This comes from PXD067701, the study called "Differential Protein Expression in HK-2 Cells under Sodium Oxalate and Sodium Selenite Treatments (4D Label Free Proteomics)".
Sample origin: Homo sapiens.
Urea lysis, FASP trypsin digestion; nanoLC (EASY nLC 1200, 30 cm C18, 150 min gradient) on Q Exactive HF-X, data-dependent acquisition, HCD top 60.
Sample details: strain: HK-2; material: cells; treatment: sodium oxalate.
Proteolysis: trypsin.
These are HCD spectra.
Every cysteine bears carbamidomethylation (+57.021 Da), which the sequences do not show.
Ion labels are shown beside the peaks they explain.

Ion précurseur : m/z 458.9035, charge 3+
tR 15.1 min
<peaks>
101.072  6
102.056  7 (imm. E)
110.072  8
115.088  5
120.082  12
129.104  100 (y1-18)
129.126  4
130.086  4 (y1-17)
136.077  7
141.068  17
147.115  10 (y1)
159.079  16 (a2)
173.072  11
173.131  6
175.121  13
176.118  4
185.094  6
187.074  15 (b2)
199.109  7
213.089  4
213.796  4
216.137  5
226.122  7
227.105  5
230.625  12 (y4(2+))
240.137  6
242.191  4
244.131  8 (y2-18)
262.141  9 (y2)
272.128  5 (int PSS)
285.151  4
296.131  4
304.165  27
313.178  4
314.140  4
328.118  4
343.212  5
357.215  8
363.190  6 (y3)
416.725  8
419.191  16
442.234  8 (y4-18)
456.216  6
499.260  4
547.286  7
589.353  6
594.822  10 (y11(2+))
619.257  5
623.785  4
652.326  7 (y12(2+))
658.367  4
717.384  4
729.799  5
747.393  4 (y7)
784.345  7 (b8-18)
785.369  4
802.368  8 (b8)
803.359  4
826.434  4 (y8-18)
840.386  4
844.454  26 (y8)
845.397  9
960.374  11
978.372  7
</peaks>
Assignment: ADSEKPSSIPTDK
Match confidence: very high, 99%
Not ruled out: nothing close
Chemical formula: C57H95N15O24
Theoretical neutral mass: 1373.6674 Da
Error: +15.4 ppm
Backbone bonds with an ion: 9 of 12
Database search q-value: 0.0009
Observed mass: 1373.689 Da
Residues the ladder does not order: S3-K5